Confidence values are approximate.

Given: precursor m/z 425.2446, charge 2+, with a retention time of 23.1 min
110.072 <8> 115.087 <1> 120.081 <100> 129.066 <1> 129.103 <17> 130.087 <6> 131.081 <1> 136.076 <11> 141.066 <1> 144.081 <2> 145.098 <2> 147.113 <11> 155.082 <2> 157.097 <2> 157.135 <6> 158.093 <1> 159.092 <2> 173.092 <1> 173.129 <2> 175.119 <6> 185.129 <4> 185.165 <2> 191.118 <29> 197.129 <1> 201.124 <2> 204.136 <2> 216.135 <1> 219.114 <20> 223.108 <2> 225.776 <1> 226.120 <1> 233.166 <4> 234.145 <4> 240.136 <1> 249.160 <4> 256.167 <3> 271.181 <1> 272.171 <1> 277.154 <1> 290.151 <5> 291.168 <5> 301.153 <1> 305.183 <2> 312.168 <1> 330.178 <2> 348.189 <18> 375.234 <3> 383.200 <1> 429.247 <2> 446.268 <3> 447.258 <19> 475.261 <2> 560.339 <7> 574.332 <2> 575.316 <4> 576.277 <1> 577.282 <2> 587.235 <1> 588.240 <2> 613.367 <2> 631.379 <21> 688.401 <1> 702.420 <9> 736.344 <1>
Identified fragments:
y_1 147.11
y_2 234.15
y_3 291.17
y_4 348.19
y_6 560.34
y_7 631.38
y_8 702.42
b_2 219.11
b_3 290.15
y_1-H2O 129.10
y_1-NH3 130.09
y_2-H2O 216.14
y_4-H2O 330.18
y_7-H2O 613.37
a_2 191.12
immonium F 120.08
Peptide call: FAAVLGGSK, probability 0.90; or FAALVGGSK, probability 0.05
PTMs: none
Formula: C39H64N10O11
Error: -1.1 ppm
Matched intensity: 67%
Backbone bonds with an ion: 7 of 8
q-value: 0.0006
Observed mass: 848.475 Da

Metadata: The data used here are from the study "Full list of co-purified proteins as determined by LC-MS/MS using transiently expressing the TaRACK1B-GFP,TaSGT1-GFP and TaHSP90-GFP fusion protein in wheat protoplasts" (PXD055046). Species sampled: Triticum aestivum. The digesting enzyme was trypsin. MS2 fragmentation method: HCD.